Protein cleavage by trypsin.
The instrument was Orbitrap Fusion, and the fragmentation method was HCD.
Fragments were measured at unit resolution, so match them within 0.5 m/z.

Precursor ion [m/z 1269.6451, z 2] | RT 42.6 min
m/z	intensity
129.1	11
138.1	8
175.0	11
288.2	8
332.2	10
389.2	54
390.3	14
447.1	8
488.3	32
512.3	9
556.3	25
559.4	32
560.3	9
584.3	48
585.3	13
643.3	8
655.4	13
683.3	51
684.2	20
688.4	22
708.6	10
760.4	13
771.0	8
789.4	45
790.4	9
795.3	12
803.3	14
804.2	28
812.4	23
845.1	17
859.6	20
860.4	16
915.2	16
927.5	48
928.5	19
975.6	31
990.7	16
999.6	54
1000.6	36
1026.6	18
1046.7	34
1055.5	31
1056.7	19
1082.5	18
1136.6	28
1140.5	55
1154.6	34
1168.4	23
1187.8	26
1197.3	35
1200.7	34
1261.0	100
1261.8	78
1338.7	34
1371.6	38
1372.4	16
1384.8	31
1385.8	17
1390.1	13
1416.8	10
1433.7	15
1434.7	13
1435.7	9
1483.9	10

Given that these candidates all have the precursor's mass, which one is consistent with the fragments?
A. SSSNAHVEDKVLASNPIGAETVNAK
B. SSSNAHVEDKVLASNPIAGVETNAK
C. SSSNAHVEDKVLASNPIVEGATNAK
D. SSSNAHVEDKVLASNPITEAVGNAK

Best fit: D

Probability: 0.99
Peak identities: 129.1: y1-H2O, 175.0: b2, 332.2: y3, 389.2: y4, 390.3: y4 iso1, 447.1: b5, 488.3: y5, 556.3: a6, 559.4: y6, 560.3: y6 iso1, 584.3: b6, 585.3: b6 iso1, 655.4: a7, 683.3: b7, 684.2: b7 iso1, 688.4: y7, 789.4: y8, 790.4: y8 iso1, 795.3: b8-NH3, 812.4: b8, 927.5: b9, 928.5: b9 iso1, 990.7: b19(2+), 999.6: y10, 1000.6: y10 iso1, 1046.7: y20(2+), 1055.5: b10, 1056.7: b10 iso1, 1136.6: b11-H2O, 1154.6: b11, 1200.7: y12, 1261.0: prec-H2O(2+), 1338.7: b13, 1384.8: y14, 1385.8: y14 iso1, 1483.9: y15